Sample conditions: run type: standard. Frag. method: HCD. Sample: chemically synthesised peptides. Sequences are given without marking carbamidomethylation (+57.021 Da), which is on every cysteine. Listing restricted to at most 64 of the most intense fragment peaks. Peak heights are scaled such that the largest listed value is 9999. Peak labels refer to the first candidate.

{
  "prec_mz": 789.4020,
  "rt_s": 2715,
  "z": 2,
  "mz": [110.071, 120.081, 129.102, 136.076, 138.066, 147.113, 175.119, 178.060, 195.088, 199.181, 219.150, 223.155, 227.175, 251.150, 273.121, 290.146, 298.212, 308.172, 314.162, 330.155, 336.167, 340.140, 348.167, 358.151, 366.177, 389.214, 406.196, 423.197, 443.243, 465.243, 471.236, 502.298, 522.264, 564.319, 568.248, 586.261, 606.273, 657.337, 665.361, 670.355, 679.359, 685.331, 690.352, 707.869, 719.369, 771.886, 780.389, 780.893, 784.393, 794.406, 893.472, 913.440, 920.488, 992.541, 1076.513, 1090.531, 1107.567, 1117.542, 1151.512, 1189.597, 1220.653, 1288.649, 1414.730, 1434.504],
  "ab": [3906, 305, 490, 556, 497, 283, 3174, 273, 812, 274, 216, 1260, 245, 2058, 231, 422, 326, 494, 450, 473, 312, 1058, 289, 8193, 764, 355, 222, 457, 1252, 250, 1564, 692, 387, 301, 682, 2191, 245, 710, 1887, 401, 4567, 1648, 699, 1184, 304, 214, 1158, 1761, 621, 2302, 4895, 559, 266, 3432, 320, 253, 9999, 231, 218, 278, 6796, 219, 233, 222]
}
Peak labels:
  1107.57 y9
  358.15 b3
  1220.65 y10
  893.47 y7
  679.36 y11²⁺
  110.07 imm. H
  992.54 y8
  175.12 y1
  794.41 y6
  586.26 b5
  251.15 int. HL
  665.36 y5
  780.89 prec-NH3²⁺
  685.33 b6
  471.24 b4
  223.16 int. HL-CO
  443.24 a4
  707.87 y12²⁺
  780.39 prec-H2O²⁺
  340.14 b3-H2O
  195.09 int. GH
  366.18 int. HLD
  657.34 a6
  502.30 y4
  568.25 b5-H2O
  784.39 b7
  913.44 b8
  136.08 imm. Y
  308.17 int. GHL
  330.16 a3
  423.20 int. GHLD
  290.15 y2
  670.36 y11-H2O²⁺
  389.21 y3
  1076.51 b9
  1189.60 b10
  1090.53 y9-NH3
  465.24 int. HLDV
  1414.73 y12
  273.12 y2-NH3
  406.20 int. EYL
  1288.65 b11
Putative peptide: YGHLDVVEYLVDR
Confidence in the match: very high
Modifications: none; Precursor mass error: +0.6 ppm; Intensity explained: 91%